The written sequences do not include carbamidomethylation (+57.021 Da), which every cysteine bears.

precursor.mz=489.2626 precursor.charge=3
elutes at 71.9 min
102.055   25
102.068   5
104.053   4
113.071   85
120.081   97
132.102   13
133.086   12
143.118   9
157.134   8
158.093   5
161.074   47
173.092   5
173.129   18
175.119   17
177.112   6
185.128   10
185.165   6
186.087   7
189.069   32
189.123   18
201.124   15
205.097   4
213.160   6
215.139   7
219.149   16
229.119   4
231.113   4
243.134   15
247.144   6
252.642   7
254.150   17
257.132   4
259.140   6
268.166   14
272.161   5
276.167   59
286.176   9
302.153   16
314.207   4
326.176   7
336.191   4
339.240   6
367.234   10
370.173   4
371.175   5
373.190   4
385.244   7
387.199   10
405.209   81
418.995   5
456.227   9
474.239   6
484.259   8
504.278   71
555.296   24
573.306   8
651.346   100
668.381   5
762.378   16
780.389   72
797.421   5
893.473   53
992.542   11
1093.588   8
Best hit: GMLATVLEFVETR
Reliability: secure
PTMs: none; Elemental formula: C65H108N16O20S; Precursor mass error: +0.9 ppm; Matched intensity: 82%; Backbone bonds with an ion: 11 of 12; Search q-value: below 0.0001; Source protein: N-Formylglutamate amidohydrolase (hutG1, Q0K7D3); Protein's organism: Cupriavidus necator; Neutral mass: 1464.766 Da; Residues the ladder does not order: G1-M2
Fragment matches:
* 102.06 = imm(E)
* 104.05 = imm(M)
* 120.08 = imm(F)
* 157.13 = internal LA-CO
* 158.09 = y1-NH3+
* 161.07 = a2+
* 173.09 = internal AT
* 173.13 = internal TV-CO
* 175.12 = y1+
* 185.13 = internal LA
* 185.17 = internal VL-CO
* 189.07 = b2+
* 201.12 = internal TV
* 213.16 = internal VL
* 215.14 = internal LE-CO
* 219.15 = internal FV-CO
* 229.12 = internal VE
* 243.13 = internal LE
* 247.14 = internal FV
* 252.64 = y4++
* 254.15 = internal ATV-H2O
* 259.14 = y2-NH3+
* 268.17 = internal LAT-H2O
* 272.16 = internal ATV
* 276.17 = y2+
* 286.18 = internal LAT
* 302.15 = b3+
* 314.21 = internal TVL
* 326.18 = y5++
* 373.19 = b4+
* 385.24 = internal LATV
* 387.20 = y3-H2O+
* 405.21 = y3+
* 456.23 = b5-H2O+
* 474.24 = b5+
* 504.28 = y4+
* 555.30 = b6-H2O+
* 573.31 = b6+
* 651.35 = y5+
* 668.38 = b7-H2O+
* 762.38 = y6-H2O+
* 780.39 = y6+
* 797.42 = b8-H2O+
* 893.47 = y7+
* 992.54 = y8+
* 1093.59 = y9+

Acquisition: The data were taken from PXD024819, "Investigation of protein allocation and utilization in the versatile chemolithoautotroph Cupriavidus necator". Species: Cupriavidus necator H16. Bead-beating lysis in urea/TEAB, DTT reduction, chloroacetamide alkylation, Lys-C and trypsin digestion, SPE cleanup; nanoLC C18 (50 cm) 90 min gradient on Q Exactive HF, data-dependent top-8 acquisition, label-free. Experimental condition: strain: H16 (DSM 428); genome: GCA_000009285.2; material: whole cells; setting: chemostat steady state; medium: minimal medium, ammonium limitation (fructose carbon source); dilution rate: 0.25 per hour. Proteins were subjected to digestion with trypsin. Instrument and fragmentation method: Q Exactive HF, HCD.